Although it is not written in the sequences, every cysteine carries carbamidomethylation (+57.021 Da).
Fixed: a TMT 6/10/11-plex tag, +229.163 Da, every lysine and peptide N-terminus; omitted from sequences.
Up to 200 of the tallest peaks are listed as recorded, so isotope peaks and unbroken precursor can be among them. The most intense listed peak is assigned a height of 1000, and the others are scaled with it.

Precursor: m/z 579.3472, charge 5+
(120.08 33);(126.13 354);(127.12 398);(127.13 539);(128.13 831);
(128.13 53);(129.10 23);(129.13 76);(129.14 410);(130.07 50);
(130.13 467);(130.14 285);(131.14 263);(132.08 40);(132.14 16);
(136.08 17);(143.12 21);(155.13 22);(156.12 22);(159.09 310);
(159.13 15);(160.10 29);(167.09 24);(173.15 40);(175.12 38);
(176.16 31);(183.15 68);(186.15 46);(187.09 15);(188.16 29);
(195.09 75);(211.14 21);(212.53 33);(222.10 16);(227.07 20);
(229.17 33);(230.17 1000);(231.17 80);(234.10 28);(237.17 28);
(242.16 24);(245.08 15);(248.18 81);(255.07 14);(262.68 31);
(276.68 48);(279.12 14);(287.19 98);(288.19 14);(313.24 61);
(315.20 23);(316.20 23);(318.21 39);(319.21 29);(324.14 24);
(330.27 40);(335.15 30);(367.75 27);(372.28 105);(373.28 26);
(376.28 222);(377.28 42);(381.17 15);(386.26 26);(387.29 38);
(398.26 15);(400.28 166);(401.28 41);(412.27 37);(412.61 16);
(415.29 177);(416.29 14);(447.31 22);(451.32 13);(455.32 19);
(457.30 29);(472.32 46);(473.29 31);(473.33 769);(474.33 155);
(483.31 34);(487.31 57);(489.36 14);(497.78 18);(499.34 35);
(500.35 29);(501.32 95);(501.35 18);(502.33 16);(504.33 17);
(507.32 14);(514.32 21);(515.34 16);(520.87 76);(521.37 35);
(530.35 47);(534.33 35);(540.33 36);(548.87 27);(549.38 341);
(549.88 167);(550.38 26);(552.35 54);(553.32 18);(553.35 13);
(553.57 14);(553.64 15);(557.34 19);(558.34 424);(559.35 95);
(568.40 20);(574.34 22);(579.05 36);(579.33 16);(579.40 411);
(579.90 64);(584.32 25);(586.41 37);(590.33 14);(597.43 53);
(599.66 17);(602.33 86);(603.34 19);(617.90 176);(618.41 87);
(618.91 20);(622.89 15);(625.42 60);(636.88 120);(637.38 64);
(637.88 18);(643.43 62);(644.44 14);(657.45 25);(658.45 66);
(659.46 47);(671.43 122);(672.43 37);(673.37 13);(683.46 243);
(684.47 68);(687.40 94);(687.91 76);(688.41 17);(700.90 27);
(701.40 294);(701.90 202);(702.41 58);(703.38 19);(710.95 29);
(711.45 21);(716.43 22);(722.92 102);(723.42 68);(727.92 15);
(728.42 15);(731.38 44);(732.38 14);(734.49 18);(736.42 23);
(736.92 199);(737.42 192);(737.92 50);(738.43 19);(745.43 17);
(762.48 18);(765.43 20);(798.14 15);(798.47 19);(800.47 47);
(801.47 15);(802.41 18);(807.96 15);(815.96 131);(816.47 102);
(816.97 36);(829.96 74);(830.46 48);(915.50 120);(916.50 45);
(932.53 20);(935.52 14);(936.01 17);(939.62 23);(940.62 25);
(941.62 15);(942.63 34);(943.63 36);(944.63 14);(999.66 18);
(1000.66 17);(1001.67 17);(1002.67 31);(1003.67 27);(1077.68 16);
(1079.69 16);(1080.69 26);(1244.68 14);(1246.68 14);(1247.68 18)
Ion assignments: 376.28 y1 | 473.33 y2 | 237.17 y2++ | 586.41 y3 | 683.46 y4 | 520.87 y5++ | 549.38 y6++ | 617.90 y7++ | 412.27 y7+++ | 710.95 y8++ | 798.14 y15+++ | 287.19 b1 | 400.28 b2 | 501.32 b3 | 558.34 b4 | 671.43 b5 | 800.47 b6 | 915.50 b7 | 636.88 b8++ | 701.40 b9++ | 736.92 b10++ | 829.96 b11++ | 455.32 y2-H2O | 568.40 y3-H2O | 483.31 b3-H2O | 540.33 b4-H2O | 727.92 b10-H2O++ | 372.28 a2 | 530.35 a4 | 643.43 a5 | 167.09 internal HG-CO | 183.15 internal PL-CO | 195.09 internal HG | 211.14 internal PL | 227.07 internal ED-H2O | 245.08 internal ED | 324.14 internal WH | 381.17 internal WHG | 387.29 internal GK-CO | 415.29 internal GK | 473.29 internal DK | 487.31 internal KE | 552.35 internal HGK | 584.32 internal EDK-H2O | 602.33 internal EDK | 625.42 internal GKPL | 673.37 internal DKEA | 731.38 internal EDKE | 738.43 internal WHGK | 159.09 Imm-W | 230.17 tag ion | 126.13 reporter | 127.12 reporter | 127.13 reporter | 128.13 reporter | 128.13 reporter | 129.13 reporter | 129.14 reporter | 130.13 reporter | 130.14 reporter | 131.14 reporter | 132.14 reporter M+1 | 160.10 Imm-W M+1 | 231.17 tag ion M+1 | 288.19 b1 M+1 | 373.28 a2 M+1 | 377.28 y1 M+1 | 401.28 b2 M+1 | 412.61 y7+++ M+1 | 416.29 internal GK M+1 | 474.33 y2 M+1 | 502.33 b3 M+1 | 521.37 y5++ M+1 | 549.88 y6++ M+1 | 550.38 y6++ M+2 | 553.35 internal HGK M+1 | 559.35 b4 M+1 | 603.34 internal EDK M+1 | 618.41 y7++ M+1 | 618.91 y7++ M+2 | 637.38 b8++ M+1 | 637.88 b8++ M+2 | 644.44 a5 M+1 | 672.43 b5 M+1 | 684.47 y4 M+1 | 701.90 b9++ M+1 | 702.41 b9++ M+2 | 711.45 y8++ M+1 | 728.42 b10-H2O++ M+1 | 732.38 internal EDKE M+1 | 737.42 b10++ M+1 | 737.92 b10++ M+2 | 798.47 y15+++ M+1 | 801.47 b6 M+1 | 830.46 b11++ M+1 | 916.50 b7 M+1
Rank 1: GITGIEDKEAWHGKPLPK
ID confidence: firm, 99%
Modifications: only the fixed ones
Theoretical neutral mass: 2891.7044 Da
Share of listed intensity explained: 77%
Backbone bonds with an ion: 17 of 17
Source protein: Transketolase (Tkt, P40142)
Position in protein: 247-264
Measured neutral mass: 2891.700 Da
Stretches of unproven order: none

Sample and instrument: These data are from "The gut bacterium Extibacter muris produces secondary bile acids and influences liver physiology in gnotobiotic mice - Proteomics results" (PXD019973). This sample is of Mus musculus origin. The digestion used trypsin. The instrument was Q Exactive HF.